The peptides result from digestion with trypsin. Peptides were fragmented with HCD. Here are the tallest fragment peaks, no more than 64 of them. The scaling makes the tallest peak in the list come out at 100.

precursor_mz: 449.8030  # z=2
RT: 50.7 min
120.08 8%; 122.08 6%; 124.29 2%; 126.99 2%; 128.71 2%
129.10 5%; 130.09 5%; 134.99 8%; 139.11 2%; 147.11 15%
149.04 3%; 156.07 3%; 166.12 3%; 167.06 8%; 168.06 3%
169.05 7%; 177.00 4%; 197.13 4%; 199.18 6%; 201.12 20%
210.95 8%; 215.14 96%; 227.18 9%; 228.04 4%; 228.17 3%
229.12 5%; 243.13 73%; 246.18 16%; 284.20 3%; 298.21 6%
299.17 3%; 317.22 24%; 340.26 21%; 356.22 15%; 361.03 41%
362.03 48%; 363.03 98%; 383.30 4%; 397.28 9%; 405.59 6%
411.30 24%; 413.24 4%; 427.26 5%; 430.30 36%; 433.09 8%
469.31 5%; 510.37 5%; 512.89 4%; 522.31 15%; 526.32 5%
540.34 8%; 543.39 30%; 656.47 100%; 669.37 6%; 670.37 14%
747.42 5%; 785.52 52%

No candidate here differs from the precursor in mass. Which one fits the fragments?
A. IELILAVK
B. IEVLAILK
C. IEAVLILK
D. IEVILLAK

Selected: A, IELILAVK. Compare the matched b and y ions: 10 for A, 5 for B, 6 for C and 4 for D.

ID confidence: confident
Assignments: 129.10: y1-H2O, 130.09: y1-NH3, 147.11: y1, 199.18: int. LI-CO, 215.14: a2, 227.18: int. LI, 243.13: b2, 246.18: y2, 284.20: int. LAV, 298.21: int. ILA, 317.22: y3, 340.26: int. LIL, 356.22: b3, 397.28: int. ILAV, 411.30: int. LILA, 430.30: y4, 469.31: b4, 543.39: y5, 656.47: y6, 785.52: y7